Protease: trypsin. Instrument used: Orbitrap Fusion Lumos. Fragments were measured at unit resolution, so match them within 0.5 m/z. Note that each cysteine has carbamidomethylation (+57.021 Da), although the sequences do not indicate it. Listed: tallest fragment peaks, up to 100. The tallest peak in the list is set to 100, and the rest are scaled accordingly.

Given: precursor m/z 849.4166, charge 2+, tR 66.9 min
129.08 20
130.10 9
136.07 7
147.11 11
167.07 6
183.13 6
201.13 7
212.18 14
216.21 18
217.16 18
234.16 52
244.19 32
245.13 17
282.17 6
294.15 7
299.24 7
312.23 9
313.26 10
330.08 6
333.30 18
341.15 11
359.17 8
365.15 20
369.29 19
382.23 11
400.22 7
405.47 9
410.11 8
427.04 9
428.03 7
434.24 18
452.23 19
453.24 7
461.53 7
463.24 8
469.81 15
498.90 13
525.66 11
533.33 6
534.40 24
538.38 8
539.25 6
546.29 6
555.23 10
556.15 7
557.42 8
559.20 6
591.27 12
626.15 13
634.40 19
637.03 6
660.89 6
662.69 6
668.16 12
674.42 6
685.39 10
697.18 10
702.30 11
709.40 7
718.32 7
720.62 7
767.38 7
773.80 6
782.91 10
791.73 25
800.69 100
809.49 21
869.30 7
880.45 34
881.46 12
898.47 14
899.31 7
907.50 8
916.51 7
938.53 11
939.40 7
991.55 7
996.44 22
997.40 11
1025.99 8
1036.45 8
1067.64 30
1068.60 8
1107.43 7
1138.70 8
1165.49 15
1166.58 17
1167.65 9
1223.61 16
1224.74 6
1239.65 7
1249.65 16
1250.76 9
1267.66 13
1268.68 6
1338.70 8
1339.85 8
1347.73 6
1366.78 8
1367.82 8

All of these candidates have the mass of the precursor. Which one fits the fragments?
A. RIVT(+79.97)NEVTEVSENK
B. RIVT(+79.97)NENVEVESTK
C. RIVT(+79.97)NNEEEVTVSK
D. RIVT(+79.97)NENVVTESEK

The answer is C. b and y ions matched to peaks: 3 for A, 5 for B, 11 for C and 6 for D.

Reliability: almost certain
Explained peaks:
parent-H3PO4^2	800.69
y2	234.16
b9-H3PO4^2	534.40
b7-H3PO4	809.49
y1-H2O or a1	129.08
b3	369.29
b11-H3PO4^2	634.40
b4-H3PO4	452.23
y4	434.24
y2-NH3	217.16
y2-H2O	216.21
y3	333.30
b10-H3PO4	1166.58
b9	1165.49
b8-H3PO4^2	469.81
b11-H3PO4	1267.66
b8-H3PO4	938.53
y1	147.11
b10-H3PO4 iso1	1167.65
b7-H3PO4^2	405.47
b8	1036.45
b12-H3PO4	1366.78
b7	907.50
b12-H3PO4 iso1	1367.82
b8-H3PO4 iso1	939.40
b4-H3PO4 iso1	453.24
b11-H2O	1347.73
b11-H3PO4 iso1	1268.68